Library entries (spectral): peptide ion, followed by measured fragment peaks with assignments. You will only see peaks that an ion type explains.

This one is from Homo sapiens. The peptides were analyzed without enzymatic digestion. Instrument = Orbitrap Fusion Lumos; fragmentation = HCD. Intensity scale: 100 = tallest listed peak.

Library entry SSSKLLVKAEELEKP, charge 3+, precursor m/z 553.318
116.070|100[y1] 715.435|37[b7] 771.942|30[b14^2+] 616.371|23[b6] 707.892|22[b13^2+]
547.647|17[precursor-NH3^3+] 815.414|17[y7] 503.284|16[b5] 244.165|14[y2] 147.076|13[a2]
1415.782|12[b13 isotope] 1414.780|12[b13] 244.092|11[b3-H2O] 175.071|11[b2] 744.378|9[y6]
1285.734|9[b12] 1025.594|9[b10-H2O] 615.331|8[y5]
Reliability: secure

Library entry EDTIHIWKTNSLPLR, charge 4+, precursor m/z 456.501
385.256|100[y3] 175.119|17[y1] 284.185|14[y5-H2O^2+] 877.419|13[b7-H2O] 585.373|13[y5]
578.256|13[b5-H2O] 691.340|13[b6-H2O] 193.130|11[y3^2+] 699.413|8[y6] 288.203|8[y2]
800.462|6[y7] 368.228|6[y3-NH3] 654.321|6[b11-H2O^2+] 567.365|5[y5-H2O] 682.890|5[y11^2+]
565.319|4[y14^3+] 610.807|4[b10-H2O^2+]
Reliability: secure

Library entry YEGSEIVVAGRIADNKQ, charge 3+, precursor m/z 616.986
136.075|100[Y immonium] 265.118|76[a2] 778.922|74[y15^2+] 293.113|38[b2] 1071.590|29[y10]
843.442|23[y16^2+] 972.523|23[y9] 1170.658|20[y11] 585.833|16[y11^2+] 387.186|14[internal GSEI]
901.484|14[y8] 274.103|14[internal EGS] 147.076|13[y1] 536.297|12[y10^2+] 642.374|11[y12^2+]
389.213|10[y3] 826.452|10[y7-H2O] 256.092|10[internal EGS-H2O] 770.416|9[y15-NH3^2+] 706.898|9[y13^2+]
834.438|8[y16-H2O^2+] 350.135|7[b3] 130.050|6[y1-NH3] 769.917|5[y15-H2O^2+] 504.240|5[y4]
486.764|5[y9^2+]
Reliability: secure